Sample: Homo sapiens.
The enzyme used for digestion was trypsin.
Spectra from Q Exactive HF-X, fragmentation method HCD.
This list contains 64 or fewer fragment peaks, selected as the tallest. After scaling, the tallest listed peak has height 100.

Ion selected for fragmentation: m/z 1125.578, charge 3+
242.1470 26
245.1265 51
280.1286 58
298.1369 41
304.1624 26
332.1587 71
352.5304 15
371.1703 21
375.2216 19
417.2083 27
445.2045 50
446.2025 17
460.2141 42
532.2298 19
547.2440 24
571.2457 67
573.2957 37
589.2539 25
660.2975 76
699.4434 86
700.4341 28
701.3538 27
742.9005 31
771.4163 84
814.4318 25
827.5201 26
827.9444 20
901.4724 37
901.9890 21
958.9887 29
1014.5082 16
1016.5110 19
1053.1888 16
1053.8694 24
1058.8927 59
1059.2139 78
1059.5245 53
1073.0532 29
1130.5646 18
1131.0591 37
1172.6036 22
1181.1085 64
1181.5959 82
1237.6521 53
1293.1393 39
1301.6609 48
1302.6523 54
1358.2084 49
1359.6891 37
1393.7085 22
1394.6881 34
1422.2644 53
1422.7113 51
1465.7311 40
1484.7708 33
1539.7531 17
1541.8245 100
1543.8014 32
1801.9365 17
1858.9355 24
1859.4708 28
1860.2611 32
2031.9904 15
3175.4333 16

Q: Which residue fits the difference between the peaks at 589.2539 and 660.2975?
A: Spacing 71.0436 -> alanine (A), residue mass 71.0371.

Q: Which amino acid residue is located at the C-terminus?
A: Residue: lysine (K).

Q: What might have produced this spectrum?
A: [+42.0106]-ASPFSGALQLTDLDDFIGPSQECIKPVKVEK
Reliability: 99%

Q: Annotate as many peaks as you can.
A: 1541.82 = y14, 699.44 = y6, 771.42 = y14^2, 660.30 = b7, 332.16 = int SPF, 571.25 = b6-18, 1181.11 = y21^2, 280.13 = b3-18, 1237.65 = y22^2, 1422.26 = y26^2, 245.13 = int PF, 445.20 = b4, 1358.21 = y24^2, 1301.66 = y23^2, 460.21 = int PFSGA, 298.14 = b3, 1465.73 = y27^2, 1293.14 = y23-17^2, 901.47 = y16^2, 573.30 = int PFSGAL, 1131.06 = y20^2 isotope, 1484.77 = y13, 742.90 = y13^2, 958.99 = y17^2, 1073.05 = y19^2, 417.21 = a4, 242.15 = int LQ, 827.52 = y7, 589.25 = b6, 1172.60 = y21-17^2, 1393.71 = y25^2, 827.94 = y15^2, 1016.51 = y18^2, 532.23 = b5, 375.22 = y3, 1130.56 = y20^2, 1801.94 = y16, 1014.51 = b10, 2031.99 = y18